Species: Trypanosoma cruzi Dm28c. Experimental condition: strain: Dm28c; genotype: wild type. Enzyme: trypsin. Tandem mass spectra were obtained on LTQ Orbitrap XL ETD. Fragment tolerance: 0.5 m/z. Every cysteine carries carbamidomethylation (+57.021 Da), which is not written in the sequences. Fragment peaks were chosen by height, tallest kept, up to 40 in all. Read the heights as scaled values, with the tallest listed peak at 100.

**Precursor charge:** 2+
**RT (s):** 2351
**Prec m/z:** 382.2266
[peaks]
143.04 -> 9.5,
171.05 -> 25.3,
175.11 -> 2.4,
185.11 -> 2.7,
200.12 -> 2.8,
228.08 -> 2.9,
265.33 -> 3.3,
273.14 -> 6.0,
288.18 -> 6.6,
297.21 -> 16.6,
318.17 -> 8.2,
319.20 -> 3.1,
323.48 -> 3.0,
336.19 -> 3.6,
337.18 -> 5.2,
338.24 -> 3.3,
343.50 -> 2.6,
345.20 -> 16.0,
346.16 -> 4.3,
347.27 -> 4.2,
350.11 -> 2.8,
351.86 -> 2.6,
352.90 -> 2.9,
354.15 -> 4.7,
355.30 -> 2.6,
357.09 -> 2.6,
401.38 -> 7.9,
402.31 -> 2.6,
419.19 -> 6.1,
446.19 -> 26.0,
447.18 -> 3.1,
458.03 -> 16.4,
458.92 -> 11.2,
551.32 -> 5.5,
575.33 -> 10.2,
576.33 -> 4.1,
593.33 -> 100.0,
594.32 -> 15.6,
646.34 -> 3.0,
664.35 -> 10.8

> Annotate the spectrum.
143.04 [a2], 171.05 [b2], 175.11 [y1], 288.18 [y2], 297.21 [y5++], 318.17 [b3], 345.20 [y3], 419.19 [b4], 446.19 [y4], 447.18 [y4 iso1], 575.33 [y5-H2O], 593.33 [y5], 594.32 [y5 iso1], 646.34 [y6-H2O], 664.35 [y6]

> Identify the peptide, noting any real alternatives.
{"VAFTGIR": "99%"}

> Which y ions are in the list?
y1, y2, y3, y4, y5 and y6.

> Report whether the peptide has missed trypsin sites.
Count: 0.